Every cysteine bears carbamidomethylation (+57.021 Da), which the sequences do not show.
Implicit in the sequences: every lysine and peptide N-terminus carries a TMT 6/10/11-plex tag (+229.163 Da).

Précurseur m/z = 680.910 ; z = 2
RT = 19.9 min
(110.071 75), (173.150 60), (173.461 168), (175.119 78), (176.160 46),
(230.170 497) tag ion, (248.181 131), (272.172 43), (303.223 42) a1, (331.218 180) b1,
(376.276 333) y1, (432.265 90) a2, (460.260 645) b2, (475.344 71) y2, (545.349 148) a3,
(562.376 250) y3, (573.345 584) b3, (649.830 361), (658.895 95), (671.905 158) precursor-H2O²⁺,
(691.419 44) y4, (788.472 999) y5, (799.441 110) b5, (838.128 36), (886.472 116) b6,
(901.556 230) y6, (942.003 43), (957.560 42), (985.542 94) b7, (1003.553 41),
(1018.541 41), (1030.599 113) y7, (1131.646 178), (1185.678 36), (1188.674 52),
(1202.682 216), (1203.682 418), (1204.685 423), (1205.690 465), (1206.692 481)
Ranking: {"TELPESVK": 0.99}
Elemental formula: C55[13C]8H107N11[15N]2O19 | Theoretical neutral mass: 1359.8015 Da | Backbone bonds with an ion: 7 of 7 | Taxon: Homo sapiens | Residues whose order the peaks leave open: none

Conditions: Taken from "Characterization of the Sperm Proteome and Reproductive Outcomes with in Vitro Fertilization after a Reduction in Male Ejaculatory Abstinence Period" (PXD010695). Sample organism: Homo sapiens. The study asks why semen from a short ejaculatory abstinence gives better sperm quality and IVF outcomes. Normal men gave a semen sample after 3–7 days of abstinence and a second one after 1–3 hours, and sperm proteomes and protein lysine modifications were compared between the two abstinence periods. Experimental condition: material: sperm from semen; clinical group: normal. The digestion used trypsin. Instrument and fragmentation method: Orbitrap Fusion, HCD.